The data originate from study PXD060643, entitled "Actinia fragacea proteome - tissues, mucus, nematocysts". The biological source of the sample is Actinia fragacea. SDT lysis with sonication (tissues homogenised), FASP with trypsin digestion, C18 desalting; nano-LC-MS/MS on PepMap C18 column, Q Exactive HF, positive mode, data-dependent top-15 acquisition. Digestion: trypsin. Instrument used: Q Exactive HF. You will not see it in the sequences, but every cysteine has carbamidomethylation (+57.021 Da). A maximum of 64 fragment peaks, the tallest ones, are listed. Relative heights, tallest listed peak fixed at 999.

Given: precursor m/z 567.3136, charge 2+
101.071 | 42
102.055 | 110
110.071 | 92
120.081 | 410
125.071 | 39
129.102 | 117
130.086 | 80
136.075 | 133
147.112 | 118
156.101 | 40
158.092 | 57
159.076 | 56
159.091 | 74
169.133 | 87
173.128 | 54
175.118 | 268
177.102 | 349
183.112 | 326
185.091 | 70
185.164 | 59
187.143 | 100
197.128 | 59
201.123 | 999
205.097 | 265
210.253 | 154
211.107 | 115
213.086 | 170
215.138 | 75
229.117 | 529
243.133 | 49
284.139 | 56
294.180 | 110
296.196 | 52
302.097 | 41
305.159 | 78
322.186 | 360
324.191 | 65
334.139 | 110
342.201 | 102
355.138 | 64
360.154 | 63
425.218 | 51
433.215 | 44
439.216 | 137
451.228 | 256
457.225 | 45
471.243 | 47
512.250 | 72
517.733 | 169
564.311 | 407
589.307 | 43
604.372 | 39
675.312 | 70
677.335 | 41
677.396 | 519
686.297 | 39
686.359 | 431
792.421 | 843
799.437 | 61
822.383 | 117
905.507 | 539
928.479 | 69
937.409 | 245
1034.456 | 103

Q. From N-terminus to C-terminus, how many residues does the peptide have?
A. Its length is 9 residues.

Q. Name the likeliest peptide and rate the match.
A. {"EVIDLIEFR": "99%"}

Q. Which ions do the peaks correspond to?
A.
a2: 201.123
y6: 792.421
y7: 905.507
b2: 229.117
y5: 677.396
immonium F: 120.081
y4: 564.311
y2: 322.186
y1: 175.118
y3: 451.228
b4-18: 439.216
b2-18: 211.107
a1: 102.055
b3: 342.201
y2-17: 305.159
int IE-28: 215.138
b3-18: 324.191
y1-17: 158.092
int IE: 243.133
int DLIE: 471.243
b4: 457.225
y3-18: 433.215